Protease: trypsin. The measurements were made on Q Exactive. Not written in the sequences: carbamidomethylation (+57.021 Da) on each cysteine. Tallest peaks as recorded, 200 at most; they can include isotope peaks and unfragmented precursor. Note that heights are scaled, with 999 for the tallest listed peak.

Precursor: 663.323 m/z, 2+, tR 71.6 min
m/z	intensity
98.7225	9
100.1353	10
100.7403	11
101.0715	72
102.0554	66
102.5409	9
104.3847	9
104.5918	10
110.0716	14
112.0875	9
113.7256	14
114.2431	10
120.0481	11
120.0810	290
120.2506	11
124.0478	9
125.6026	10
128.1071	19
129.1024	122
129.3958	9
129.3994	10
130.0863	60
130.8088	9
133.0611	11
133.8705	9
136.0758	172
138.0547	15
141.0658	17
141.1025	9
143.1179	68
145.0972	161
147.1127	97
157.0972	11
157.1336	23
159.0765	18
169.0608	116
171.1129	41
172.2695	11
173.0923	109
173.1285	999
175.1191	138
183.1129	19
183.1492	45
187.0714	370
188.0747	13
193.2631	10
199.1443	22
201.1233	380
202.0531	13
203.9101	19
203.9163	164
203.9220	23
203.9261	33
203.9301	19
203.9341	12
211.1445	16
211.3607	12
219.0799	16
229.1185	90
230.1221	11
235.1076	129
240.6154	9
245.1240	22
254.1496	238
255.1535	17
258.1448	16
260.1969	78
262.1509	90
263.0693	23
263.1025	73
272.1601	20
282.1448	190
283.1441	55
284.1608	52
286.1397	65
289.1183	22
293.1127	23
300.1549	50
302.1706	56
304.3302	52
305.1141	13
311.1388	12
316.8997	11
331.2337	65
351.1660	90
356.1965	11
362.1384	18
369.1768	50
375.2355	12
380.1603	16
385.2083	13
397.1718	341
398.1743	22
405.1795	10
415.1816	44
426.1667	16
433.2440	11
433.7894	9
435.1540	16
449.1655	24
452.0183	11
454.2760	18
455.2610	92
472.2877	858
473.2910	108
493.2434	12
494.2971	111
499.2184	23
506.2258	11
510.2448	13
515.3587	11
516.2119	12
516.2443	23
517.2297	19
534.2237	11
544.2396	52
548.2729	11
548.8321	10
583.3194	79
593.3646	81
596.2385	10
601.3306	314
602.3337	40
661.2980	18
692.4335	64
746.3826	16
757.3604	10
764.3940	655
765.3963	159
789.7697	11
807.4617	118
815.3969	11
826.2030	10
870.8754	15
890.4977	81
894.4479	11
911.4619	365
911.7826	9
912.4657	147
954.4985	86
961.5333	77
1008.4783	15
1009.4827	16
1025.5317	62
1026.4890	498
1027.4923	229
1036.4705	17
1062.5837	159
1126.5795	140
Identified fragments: 175.12 y1+ | 262.15 y2+ | 375.24 y3+ | 472.29 y4+ | 601.33 y5+ | 764.39 y6+ | 911.46 y7+ | 1026.49 y8+ | 187.07 b2+ | 300.15 b3+ | 415.18 b4+ | 245.12 y2-NH3+ | 454.28 y4-H2O+ | 455.26 y4-NH3+ | 583.32 y5-H2O+ | 746.38 y6-H2O+ | 1008.48 y8-H2O+ | 169.06 b2-H2O+ | 282.14 b3-H2O+ | 397.17 b4-H2O+ | 544.24 b5-H2O+ | 102.06 a1+ | 159.08 a2+ | 272.16 a3+ | 143.12 internal GI-CO | 171.11 internal GI | 173.13 internal IS-CO | 183.11 internal IS-H2O | 183.15 internal PI-CO | 201.12 internal IS | 211.14 internal PI | 229.12 internal ID | 235.11 internal DF-CO | 263.10 internal DF | 283.14 internal FY-CO | 286.14 internal GID | 293.11 internal YE | 311.14 internal FY | 426.17 internal DFY | 112.09 imm R-NH3 | 120.08 imm F | 136.08 imm Y | 188.07 b2+ iso1 | 230.12 internal ID iso1 | 398.17 b4-H2O+ iso1 | 473.29 y4+ iso1 | 602.33 y5+ iso1 | 765.40 y6+ iso1 | 912.47 y7+ iso1 | 1009.48 y8-H2O+ iso1 | 1027.49 y8+ iso1
Peptide call: EGIDFYEPISR
How sure: 99%
Modified residues: none; Molecular formula: C60H88N14O20; Calculated mass: 1324.6299 Da; Matched intensity: 69%; Bonds covered: 9 of 10; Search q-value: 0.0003; Neutral mass: 1324.631 Da; Specificity: one end was not made by the enzyme